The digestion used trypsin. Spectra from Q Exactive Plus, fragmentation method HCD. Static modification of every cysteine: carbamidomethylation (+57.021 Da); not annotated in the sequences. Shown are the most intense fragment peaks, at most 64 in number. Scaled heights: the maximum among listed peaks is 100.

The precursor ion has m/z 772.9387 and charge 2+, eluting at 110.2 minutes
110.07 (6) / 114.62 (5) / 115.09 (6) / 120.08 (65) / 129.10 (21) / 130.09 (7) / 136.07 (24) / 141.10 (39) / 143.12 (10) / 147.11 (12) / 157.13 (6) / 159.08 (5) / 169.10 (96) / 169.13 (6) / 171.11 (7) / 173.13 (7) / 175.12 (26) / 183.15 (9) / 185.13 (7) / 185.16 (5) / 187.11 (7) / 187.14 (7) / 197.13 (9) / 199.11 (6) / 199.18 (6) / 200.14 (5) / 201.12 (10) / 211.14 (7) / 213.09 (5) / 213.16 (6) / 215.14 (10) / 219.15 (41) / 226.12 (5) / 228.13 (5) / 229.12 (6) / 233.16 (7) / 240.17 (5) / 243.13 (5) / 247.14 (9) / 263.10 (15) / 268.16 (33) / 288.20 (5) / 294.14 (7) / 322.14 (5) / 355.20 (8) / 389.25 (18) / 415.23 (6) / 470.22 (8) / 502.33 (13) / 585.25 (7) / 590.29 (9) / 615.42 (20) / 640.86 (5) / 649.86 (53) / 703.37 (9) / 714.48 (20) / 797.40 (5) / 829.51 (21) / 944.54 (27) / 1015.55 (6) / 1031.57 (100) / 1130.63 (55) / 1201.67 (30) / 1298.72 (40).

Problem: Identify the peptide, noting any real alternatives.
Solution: FVPAVSDDVLITIR - almost certain

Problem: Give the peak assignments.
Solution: 120.08: Imm-F, 141.10: int. PA-CO, 143.12: int. AV-CO, 169.10: int. PA, 169.13: int. VP-CO, 171.11: int. AV, 175.12: y1, 185.16: int. VL-CO, 187.11: int. VS, 187.14: int. IT-CO, 197.13: int. VP, 213.16: int. VL, 215.14: int. IT, 219.15: a2, 247.14: b2, 268.16: int. VPA, 288.20: y2, 355.20: int. PAVS, 389.25: y3, 415.23: b4, 470.22: int. PAVSD, 502.33: y4, 585.25: int. PAVSDD, 615.42: y5, 640.86: y12-H2O++, 649.86: y12++, 714.48: y6, 829.51: y7, 944.54: y8, 1031.57: y9, 1130.63: y10, 1201.67: y11, 1298.72: y12

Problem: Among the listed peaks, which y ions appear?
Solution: y1, y2, y3, y4, y5, y6, y7, y8, y9, y10, y11 and y12.

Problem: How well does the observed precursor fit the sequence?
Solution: Calculated m/z 772.9378 implies an error of +1.2 ppm.

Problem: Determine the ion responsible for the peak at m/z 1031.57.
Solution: You are looking at y9 at m/z 1031.57, which corresponds to the last 9 residues (SDDVLITIR), charge 1+.